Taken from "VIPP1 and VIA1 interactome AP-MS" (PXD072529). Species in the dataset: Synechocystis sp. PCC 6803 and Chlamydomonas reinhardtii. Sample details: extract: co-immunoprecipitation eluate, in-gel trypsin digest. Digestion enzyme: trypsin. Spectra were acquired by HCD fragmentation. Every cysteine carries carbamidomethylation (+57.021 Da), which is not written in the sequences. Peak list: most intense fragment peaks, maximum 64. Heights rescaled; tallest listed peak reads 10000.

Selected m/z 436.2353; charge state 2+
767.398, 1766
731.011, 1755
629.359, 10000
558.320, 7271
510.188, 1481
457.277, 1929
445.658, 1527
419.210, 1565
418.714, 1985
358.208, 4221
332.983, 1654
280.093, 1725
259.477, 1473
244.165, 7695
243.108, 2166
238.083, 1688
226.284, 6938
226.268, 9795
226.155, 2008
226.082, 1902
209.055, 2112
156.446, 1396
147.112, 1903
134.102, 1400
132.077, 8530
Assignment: NQATVNPK
Match confidence: 99%
Alternative assignments: nothing close
PTMs: none
Explained intensity: 46%
Neutral mass: 870.456 Da
Annotation: {"147.112": "y1", "244.165": "y2", "358.208": "y3", "457.277": "y4", "558.320": "y5", "629.359": "y6", "243.108": "b2", "226.155": "y2-H2O", "226.082": "b2-NH3"}